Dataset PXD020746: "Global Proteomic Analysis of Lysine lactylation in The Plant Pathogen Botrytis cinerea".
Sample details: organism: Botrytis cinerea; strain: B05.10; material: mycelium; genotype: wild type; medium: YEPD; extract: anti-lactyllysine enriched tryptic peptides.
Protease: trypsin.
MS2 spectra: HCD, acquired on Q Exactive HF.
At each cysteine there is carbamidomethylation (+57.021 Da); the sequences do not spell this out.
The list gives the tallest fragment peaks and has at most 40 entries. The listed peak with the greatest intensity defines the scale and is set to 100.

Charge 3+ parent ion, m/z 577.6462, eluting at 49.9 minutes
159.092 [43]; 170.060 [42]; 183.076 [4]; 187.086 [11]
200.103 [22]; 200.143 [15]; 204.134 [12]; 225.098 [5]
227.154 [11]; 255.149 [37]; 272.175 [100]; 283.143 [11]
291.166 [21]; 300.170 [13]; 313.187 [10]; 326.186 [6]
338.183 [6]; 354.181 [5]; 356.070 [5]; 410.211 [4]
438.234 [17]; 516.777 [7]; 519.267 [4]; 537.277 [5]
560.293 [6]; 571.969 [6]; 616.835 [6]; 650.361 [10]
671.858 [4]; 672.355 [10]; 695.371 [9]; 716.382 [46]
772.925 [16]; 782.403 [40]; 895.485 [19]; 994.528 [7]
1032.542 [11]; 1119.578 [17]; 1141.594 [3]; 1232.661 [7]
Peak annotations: 159.092 (imm. W); 200.103 (internal-AQ); 204.134 (y2+); 225.098 (internal-SH); 272.175 (a2+); 291.166 (y3+); 300.170 (b2+); 313.187 (internal-IAQ); 338.183 (internal-LSH); 410.211 (b7-NH3++); 438.234 (y4+); 516.777 (y10++); 560.293 (y11++); 571.969 (precursor-NH3+++); 616.835 (y12++); 671.858 (y13-H2O++); 672.355 (y13-NH3++); 695.371 (y7+); 716.382 (y14++); 772.925 (y15++); 782.403 (y8+); 895.485 (y9+); 1032.542 (y10+); 1119.578 (y11+); 1232.661 (y12+)
Candidate: WIAQLSHISSAVFSGK
Confidence in the match: high
Modifications: none
Molecular formula: C80H123N21O22
Monoisotopic mass: 1729.9152 Da
Share of listed intensity explained: 72%
Bond coverage: 11 of 15
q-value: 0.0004
Measured neutral mass: 1729.917 Da
Stretches of unproven order: A3-Q4, S10-V12, G15-K16